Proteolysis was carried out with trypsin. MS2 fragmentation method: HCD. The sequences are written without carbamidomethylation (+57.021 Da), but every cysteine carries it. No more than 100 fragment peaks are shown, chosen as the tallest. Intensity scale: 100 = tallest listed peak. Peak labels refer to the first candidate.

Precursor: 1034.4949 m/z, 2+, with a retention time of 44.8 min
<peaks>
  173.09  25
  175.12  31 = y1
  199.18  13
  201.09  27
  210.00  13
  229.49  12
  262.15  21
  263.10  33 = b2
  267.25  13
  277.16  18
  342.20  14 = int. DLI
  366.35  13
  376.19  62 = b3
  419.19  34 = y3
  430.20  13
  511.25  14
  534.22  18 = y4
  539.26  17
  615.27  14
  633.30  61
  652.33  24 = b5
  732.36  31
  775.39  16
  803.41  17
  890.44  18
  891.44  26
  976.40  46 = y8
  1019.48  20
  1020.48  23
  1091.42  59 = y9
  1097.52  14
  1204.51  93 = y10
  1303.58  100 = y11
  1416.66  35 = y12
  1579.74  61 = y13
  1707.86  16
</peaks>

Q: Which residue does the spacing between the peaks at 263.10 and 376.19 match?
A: Subtraction gives 113.09, which matches the residue mass of leucine or isoleucine (L/I) (113.08).

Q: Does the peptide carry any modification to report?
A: Nope.

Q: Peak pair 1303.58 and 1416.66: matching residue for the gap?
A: The interval measures 113.08 and matches leucine or isoleucine (L/I), residue mass 113.08.

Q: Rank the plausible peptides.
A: FDLIYLVIDQANEDEDR
Confidence in the match: high
Next best: none found